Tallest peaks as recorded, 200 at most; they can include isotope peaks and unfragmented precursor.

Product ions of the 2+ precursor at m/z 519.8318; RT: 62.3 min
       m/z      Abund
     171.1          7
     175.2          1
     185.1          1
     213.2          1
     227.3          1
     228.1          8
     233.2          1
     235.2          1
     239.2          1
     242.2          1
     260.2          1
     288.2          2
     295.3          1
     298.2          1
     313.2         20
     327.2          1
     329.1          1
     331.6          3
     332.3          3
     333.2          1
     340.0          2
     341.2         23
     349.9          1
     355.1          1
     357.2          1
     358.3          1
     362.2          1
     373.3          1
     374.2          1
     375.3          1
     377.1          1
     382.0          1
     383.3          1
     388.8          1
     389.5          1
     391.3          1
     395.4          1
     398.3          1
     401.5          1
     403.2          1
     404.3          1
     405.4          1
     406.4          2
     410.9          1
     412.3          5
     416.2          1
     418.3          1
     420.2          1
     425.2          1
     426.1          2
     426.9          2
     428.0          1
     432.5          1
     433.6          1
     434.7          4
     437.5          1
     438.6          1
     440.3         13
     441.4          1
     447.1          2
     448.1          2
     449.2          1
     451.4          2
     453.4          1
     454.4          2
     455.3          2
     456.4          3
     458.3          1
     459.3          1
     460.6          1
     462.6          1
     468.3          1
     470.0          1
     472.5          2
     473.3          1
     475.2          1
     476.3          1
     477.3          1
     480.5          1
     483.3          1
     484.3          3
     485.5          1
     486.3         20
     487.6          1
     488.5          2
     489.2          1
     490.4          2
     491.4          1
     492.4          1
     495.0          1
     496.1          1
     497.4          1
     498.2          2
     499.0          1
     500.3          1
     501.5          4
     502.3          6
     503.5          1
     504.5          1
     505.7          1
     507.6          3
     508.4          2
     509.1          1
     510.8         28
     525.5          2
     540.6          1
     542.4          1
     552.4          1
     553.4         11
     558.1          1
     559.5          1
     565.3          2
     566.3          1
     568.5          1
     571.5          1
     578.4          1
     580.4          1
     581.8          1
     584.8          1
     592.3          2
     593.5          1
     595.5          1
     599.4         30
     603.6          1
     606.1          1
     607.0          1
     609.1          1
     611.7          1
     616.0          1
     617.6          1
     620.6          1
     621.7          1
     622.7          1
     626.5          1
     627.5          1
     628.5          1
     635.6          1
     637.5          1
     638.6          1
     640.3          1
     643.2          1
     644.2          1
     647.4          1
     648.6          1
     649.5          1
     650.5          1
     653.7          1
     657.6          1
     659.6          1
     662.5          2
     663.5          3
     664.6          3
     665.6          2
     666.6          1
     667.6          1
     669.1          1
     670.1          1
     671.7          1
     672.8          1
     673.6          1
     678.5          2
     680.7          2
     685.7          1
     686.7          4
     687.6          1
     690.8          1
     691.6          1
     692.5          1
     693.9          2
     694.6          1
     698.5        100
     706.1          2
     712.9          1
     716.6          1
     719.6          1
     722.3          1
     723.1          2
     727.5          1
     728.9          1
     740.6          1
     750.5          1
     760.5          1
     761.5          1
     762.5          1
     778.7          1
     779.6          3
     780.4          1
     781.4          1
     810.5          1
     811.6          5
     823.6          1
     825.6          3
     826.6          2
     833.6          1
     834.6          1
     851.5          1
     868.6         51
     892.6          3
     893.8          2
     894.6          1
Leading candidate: AVGLVLPEIK
Confidence: 0.50
Other contenders: AVGLVLPELK, probability 0.50
These differ only by I and L, which have the same mass.
Observed mass: 1037.649 Da
Identified fragments for the first candidate: b2 at 171.1, b3 at 228.1, a4 at 313.2, b4 at 341.2, y8^2+ at 434.7, b5 at 440.3, b5 isotope at 441.4, y9^2+ at 484.3, y4 at 486.3, p-H2O^2+ at 510.8, a6 at 525.5, b6 at 553.4, y5 at 599.4, y6 at 698.5, b8 at 779.6, b8 isotope at 780.4, y7 at 811.6, y8 at 868.6, b9 at 892.6

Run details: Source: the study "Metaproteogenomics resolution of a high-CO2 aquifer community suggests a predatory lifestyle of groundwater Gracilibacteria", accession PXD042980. The proteins had been digested by trypsin. Run on LTQ Orbitrap Elite, fragmented with CID. Expect fragment mass errors of up to 0.5 m/z.